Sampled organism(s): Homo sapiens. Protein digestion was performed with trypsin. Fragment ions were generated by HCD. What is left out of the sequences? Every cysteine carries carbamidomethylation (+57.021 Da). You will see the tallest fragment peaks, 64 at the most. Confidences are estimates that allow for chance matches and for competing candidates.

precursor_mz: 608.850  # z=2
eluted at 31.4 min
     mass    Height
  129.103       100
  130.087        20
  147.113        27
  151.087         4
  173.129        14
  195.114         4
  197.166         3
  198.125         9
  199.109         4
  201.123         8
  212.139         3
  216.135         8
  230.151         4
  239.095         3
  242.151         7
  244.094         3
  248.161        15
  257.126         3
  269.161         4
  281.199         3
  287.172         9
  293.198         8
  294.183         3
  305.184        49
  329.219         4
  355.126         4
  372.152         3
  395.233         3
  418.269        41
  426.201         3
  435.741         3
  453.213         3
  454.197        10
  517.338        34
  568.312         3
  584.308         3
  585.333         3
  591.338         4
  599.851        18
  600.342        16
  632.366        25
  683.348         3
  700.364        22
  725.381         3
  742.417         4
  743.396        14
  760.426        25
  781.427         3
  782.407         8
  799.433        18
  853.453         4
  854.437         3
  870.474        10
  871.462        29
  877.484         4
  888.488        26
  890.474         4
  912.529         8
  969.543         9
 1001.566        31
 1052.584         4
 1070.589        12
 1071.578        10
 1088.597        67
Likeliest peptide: KSIQQDVLGTK
Match confidence: confident, 99%
Modified residues: none
Chemical formula: C52H93N15O18
Calculated mass: 1215.6823 Da
Matched intensity: 90%
Backbone bonds with an ion: 10 of 10
Protein's organism: Homo sapiens
Order taken from the database: none
Peak labels:
m/z 129.103: y1-H2O
m/z 1088.597: y10
m/z 305.184: y3
m/z 418.269: y4
m/z 517.338: y5
m/z 1001.566: y9
m/z 871.462: y8-NH3
m/z 147.113: y1
m/z 888.488: y8
m/z 632.366: y6
m/z 760.426: y7
m/z 700.364: b6
m/z 130.087: y1-NH3
m/z 599.851: p-H2O^2
m/z 799.433: b7
m/z 600.342: p-NH3^2
m/z 248.161: y2
m/z 173.129: internal SI-CO
m/z 743.396: y7-NH3
m/z 1070.589: b10
m/z 870.474: y8-H2O
m/z 1071.578: y10-NH3
m/z 287.172: y3-H2O
m/z 198.125: b2-H2O
m/z 969.543: b9
m/z 201.123: internal SI
m/z 216.135: b2
m/z 782.407: b7-NH3
m/z 912.529: b8
m/z 242.151: internal IQ
m/z 329.219: b3
m/z 742.417: y7-H2O
m/z 199.109: b2-NH3
m/z 230.151: y2-H2O
m/z 1052.584: b10-H2O
m/z 435.741: y8-H2O^2
m/z 683.348: b6-NH3
m/z 244.094: internal QD
m/z 781.427: b7-H2O
m/z 372.152: internal QQD
m/z 568.312: b5-NH3
m/z 257.126: internal QQ
m/z 585.333: b5